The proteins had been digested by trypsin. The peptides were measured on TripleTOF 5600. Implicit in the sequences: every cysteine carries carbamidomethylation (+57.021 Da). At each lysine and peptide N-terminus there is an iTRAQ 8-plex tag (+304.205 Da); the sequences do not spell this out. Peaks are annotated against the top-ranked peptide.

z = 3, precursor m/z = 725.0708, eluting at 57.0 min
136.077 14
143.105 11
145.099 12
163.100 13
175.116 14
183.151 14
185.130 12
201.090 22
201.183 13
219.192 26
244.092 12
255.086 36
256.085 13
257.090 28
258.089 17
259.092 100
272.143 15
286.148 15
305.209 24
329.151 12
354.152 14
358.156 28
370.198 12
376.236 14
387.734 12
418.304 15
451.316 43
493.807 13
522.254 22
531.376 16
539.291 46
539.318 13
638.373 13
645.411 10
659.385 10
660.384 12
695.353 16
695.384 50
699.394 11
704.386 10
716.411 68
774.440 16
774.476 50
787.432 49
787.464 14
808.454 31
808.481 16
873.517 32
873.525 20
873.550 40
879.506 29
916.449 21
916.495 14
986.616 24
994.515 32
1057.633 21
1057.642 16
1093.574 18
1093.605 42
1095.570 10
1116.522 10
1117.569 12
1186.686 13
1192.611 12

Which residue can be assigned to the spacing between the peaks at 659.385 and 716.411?
Taking the difference yields 57.026, in agreement with glycine (G), residue mass 57.021.

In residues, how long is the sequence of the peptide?
Its length is 19 residues.

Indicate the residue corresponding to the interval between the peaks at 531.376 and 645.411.
For a gap of 114.035, the match is asparagine (N), with residue mass 114.043.

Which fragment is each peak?
716.411 = y8; 774.476 = b4; 787.432 = y9; 305.209 = cleaved tag; 986.616 = b6; 873.525 = b5; 1057.642 = b7; 531.376 = b2; 418.304 = b1; 175.116 = y1; 916.495 = y10; 1186.686 = b8; 645.411 = b3; 659.385 = y7

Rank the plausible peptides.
{"LINEVLAEAEAGGSGIVAR": 0.99}

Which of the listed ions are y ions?
y1, y7, y8, y9 and y10.